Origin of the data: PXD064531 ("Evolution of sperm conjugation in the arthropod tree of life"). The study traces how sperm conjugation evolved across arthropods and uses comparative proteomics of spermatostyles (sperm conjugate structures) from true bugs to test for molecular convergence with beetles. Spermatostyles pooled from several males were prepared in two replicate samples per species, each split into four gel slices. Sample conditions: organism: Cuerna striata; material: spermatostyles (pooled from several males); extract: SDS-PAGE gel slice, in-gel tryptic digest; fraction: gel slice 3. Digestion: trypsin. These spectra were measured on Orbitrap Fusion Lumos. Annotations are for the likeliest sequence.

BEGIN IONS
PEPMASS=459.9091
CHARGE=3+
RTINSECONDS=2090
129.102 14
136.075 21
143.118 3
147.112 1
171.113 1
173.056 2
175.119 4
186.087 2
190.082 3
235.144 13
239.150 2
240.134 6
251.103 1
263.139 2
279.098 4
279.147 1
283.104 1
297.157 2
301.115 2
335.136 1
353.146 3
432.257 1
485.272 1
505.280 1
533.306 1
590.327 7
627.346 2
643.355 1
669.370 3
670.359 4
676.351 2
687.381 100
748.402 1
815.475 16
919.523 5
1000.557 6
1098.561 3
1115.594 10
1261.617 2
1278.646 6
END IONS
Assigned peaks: y1 +R at 175.12, y4 +SGL at 432.26, y5 +T at 533.31, y6 +G at 590.33, y7 +P at 687.38, y8 +K at 815.48, y10 +GQ at 1000.56, y12 +YD at 1278.65, b2 +VY at 263.14, y7-H2O at 669.37, y7-NH3 at 670.36, y11-NH3 at 1098.56, y12-NH3 at 1261.62, a2 at 235.14, int. GL-CO at 143.12, int. GL at 171.11, int. DG at 173.06, int. GQ at 186.09, int. YD-CO at 251.10, int. YD at 279.10, int. DGQ at 301.12, imm. Y at 136.08
Call: VYDGQKPGTSGLR, probability 0.99
Modifications: none
Calculated mass: 1376.7048 Da
Mass error: +0.5 ppm
Share of listed intensity explained: 78%
Bonds covered: 9 of 12
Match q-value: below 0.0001
Neutral mass: 1376.705 Da